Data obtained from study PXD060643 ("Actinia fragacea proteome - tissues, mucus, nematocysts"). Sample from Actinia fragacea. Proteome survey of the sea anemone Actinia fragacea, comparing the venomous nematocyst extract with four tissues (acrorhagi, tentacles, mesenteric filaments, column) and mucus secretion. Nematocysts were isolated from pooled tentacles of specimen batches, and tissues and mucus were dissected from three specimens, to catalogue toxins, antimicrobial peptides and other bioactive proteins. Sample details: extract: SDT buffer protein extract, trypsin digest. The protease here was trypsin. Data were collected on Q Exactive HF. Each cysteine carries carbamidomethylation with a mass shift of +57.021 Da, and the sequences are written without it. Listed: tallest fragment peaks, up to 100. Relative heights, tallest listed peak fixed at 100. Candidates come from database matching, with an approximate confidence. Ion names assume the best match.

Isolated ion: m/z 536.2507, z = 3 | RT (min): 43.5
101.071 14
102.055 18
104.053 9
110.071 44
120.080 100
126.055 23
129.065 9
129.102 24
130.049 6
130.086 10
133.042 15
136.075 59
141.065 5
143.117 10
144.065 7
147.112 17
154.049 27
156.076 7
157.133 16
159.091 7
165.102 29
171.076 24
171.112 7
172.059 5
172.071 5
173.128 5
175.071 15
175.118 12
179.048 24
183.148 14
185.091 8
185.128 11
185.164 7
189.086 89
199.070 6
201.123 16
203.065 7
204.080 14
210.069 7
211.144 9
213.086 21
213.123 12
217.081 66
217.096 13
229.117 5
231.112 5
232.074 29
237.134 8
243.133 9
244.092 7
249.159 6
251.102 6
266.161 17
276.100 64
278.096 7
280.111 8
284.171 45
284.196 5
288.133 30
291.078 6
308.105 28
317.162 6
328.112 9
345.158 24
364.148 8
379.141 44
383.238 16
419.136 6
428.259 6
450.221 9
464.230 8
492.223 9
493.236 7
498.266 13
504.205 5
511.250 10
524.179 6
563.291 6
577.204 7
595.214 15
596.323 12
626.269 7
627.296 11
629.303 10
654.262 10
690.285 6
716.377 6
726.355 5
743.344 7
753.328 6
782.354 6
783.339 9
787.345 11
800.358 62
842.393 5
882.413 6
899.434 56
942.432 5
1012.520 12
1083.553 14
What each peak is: y(1) +K (147.112) | y(2) +H (284.171) | y(3) +V (383.238) | y(4) +D (498.266) | y(5) +M (629.303) | y(6) +N (743.344) | y(8) +VG (899.434) | y(8)^2+ (450.221) | y(9) +I (1012.520) | y(10) +A (1083.553) | b(2) +SE (217.081) | b(3) +F (364.148) | b(4) +C (524.179) | b(5) +A (595.214) | y(1)-H2O (129.102) | y(1)-NH3 (130.086) | y(2)-H2O (266.161) | y(7)-H2O (782.354) | y(7)-NH3 (783.339) | y(8)-NH3 (882.413) | b(2)-H2O (199.070) | b(5)-H2O (577.204) | b(6)-H2O (690.285) | a(2) (189.086) | internal AI-CO (157.133) | internal GN (172.071) | internal AI (185.128) | internal CA-CO (204.080) | internal CA (232.074) | internal VH (237.134) | internal FC-CO (280.111) | internal AIV (284.196) | internal FC (308.105) | internal CAI (345.158) | internal FCA (379.141) | internal FCAI (492.223) | Imm-E (102.055) | Imm-M (104.053) | Imm-H (110.071) | Imm-F (120.080) | Imm-C(cam) (133.042)
Hits:
- SEFCAIVGNMDVHK (99%)
Modified residues: only the fixed ones; Molecular formula: C68H107N19O22S2; Precursor error: +1.4 ppm; From protein: Calcineurin subunit B type 1 (LOC116295216, A0A6P8HR40); Location: 151-164; Cleavage: one end was not made by the enzyme; Residues whose order the peaks leave open: S1-E2, V7-G8